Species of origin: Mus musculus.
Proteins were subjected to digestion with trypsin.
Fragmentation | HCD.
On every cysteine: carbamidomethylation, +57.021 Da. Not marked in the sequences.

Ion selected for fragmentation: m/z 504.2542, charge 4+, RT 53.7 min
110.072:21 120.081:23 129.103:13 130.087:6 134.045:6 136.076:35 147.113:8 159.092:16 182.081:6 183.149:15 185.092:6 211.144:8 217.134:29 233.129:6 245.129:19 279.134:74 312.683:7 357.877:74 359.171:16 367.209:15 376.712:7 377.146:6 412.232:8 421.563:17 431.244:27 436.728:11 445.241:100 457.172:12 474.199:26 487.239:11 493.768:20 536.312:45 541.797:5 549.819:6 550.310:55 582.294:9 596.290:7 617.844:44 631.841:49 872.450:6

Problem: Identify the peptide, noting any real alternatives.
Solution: RVPRDAGHPLYPFNDPY - 99%

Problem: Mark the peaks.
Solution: 110.072 -> H immonium | 120.081 -> b2-NH3^2+ | 136.076 -> Y immonium | 182.081 -> y1 | 183.149 -> internal-PL-CO | 211.144 -> internal-PL | 217.134 -> internal-PF-CO | 245.129 -> internal-PF | 279.134 -> y2 | 312.683 -> b5^2+ | 359.171 -> internal-PFN | 367.209 -> b10^3+ | 376.712 -> b7^2+ | 377.146 -> internal-FND | 421.563 -> b11^3+ | 436.728 -> b8-NH3^2+ | 445.241 -> b8^2+ | 474.199 -> internal-PFND | 493.768 -> b9^2+ | 541.797 -> b10-NH3^2+ | 550.310 -> b10^2+ | 631.841 -> b11^2+ | 872.450 -> b8-NH3

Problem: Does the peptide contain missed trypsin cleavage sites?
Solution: Cleavage was missed after R1 and R4, for a total of 2.

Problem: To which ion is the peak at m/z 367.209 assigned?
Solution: Ion b10^3+ is the peak at m/z 367.209: the first 10 residues (RVPRDAGHPL), charge 3+.